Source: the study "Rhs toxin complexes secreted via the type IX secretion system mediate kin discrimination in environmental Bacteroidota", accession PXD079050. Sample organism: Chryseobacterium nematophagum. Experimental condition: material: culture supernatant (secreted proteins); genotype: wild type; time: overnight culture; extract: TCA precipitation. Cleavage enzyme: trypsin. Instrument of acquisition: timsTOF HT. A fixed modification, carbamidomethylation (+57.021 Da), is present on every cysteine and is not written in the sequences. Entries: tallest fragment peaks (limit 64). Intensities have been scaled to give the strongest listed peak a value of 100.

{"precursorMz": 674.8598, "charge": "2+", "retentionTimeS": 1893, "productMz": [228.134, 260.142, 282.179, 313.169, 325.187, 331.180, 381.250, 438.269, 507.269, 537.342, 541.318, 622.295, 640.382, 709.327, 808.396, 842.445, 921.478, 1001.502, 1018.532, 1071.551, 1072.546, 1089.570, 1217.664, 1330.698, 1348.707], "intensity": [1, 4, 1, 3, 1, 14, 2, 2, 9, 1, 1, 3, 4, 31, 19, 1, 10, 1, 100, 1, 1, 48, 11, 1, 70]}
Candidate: MKAPLVSDGQFR
Estimated confidence: 99%
Mods: none
Formula: C59H97N17O17S
Explained intensity: 98%
Measured neutral mass: 1347.705 Da
Order taken from the database: G9-R12
Fragment matches: 260.142: b2, 282.179: internal-APL, 313.169: b3-H2O, 331.180: b3, 381.250: internal-APLV, 507.269: y4, 541.318: b5, 622.295: y5, 640.382: b6, 709.327: y6, 808.396: y7, 842.445: b8, 921.478: y8, 1001.502: y9-NH3, 1018.532: y9, 1071.551: y10-H2O, 1072.546: y10-NH3, 1089.570: y10, 1217.664: y11, 1348.707: p